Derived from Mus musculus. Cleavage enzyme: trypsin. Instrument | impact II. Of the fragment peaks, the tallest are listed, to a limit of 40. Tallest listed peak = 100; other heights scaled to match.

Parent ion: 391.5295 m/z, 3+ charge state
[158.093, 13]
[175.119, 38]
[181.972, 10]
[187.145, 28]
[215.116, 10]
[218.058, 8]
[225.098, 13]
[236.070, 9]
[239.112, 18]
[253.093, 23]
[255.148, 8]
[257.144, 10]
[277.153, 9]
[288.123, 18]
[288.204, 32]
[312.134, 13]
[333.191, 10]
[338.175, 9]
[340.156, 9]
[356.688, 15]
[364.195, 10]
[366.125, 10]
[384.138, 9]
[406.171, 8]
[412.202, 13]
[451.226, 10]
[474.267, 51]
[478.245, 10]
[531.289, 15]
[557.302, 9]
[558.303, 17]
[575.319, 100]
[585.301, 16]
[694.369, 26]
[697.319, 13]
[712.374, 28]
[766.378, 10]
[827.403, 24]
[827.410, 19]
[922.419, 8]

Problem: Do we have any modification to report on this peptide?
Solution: The answer is no.

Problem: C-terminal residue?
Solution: Arginine, symbol R.

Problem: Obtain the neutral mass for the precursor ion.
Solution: Neutral mass = 3 × (m/z − 1.00728) = 1171.567 Da.

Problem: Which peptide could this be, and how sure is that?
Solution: TLMDHTGELR
Conf.: high
Alternatives: none in contention

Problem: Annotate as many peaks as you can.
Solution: {"y5+": 575.319, "y4+": 474.267, "y1+": 175.119, "y2+": 288.204, "y6+": 712.374, "a2+": 187.145, "y6-H2O+": 694.369, "y7+": 827.403, "int DH": 253.093, "int HT": 239.112, "y6++": 356.688, "int DH-CO": 225.098, "y1-NH3+": 158.093, "y5-H2O+": 557.302}